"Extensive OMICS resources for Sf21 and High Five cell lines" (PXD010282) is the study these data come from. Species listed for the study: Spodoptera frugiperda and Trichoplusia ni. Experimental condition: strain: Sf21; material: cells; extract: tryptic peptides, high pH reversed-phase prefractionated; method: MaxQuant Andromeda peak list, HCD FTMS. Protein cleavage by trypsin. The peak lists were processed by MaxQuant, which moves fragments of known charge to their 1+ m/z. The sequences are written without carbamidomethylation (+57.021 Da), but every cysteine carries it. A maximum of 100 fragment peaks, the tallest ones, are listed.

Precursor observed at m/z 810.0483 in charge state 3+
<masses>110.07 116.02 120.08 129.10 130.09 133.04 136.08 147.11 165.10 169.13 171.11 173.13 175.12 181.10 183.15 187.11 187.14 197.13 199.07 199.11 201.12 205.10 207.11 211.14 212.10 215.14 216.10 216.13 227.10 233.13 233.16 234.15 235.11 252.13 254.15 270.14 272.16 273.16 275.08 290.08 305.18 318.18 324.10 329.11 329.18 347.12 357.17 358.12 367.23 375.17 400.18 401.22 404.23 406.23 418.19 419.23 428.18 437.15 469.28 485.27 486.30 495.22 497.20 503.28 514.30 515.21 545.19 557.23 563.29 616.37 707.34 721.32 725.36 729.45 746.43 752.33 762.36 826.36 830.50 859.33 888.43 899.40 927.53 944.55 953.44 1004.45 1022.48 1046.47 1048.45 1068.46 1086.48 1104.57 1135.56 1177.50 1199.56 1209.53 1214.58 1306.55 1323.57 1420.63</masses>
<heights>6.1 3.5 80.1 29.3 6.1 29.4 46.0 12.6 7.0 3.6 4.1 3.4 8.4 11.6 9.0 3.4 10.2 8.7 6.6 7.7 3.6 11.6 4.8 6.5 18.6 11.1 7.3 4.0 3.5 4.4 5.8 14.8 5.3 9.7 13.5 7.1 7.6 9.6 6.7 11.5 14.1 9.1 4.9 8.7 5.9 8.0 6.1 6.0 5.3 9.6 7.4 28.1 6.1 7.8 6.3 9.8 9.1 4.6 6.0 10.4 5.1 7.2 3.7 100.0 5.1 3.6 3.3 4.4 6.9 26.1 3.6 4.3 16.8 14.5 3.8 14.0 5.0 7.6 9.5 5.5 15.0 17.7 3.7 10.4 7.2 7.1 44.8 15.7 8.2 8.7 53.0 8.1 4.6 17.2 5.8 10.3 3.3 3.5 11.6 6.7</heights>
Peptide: KFQTGYYCEFCNTLLPTASK
Est. probability: 0.99
PTMs: only the fixed ones | Chemical formula: C109H162N26O33S2 | Mass error: -0.3 ppm | Share of listed intensity explained: 55% | Bond coverage: 15 of 19 | Observed mass: 2427.123 Da | Order taken from the database: K1-Q3, T4-Y6
Assignments: 120.08 imm. F | 129.10 y1-18 | 130.09 y1-17 | 133.04 imm. C(cam) | 136.08 imm. Y | 147.11 y1 | 171.11 int(PT-28) | 181.10 int(PT-18) | 183.15 int(LP-28) | 187.14 int(TL-28) | 197.13 int(TL-18) | 199.11 int(PT) | 211.14 int(LP) | 215.14 int(TL) | 216.10 int(NT) | 216.13 y2-18 | 234.15 y2 | 252.13 int(PTA-18) | 270.14 int(PTA) | 275.08 int(CN) | 290.08 int(CE) | 305.18 y3 | 324.10 int(YC) | 329.18 int(NTL) | 357.17 int(PTAS) | 404.23 b3 | 406.23 y4 | 437.15 int(CEF) | 485.27 y5-18 | 503.28 y5 | 616.37 y6 | 725.36 b6 | 729.45 y7 | 830.50 y8 | 888.43 b7 | 944.55 y9 | 953.44 y16-18^2 | 1004.45 y17-17^2 | 1048.45 b8 | 1104.57 y10 | 1177.50 b9 | 1306.55 b10-18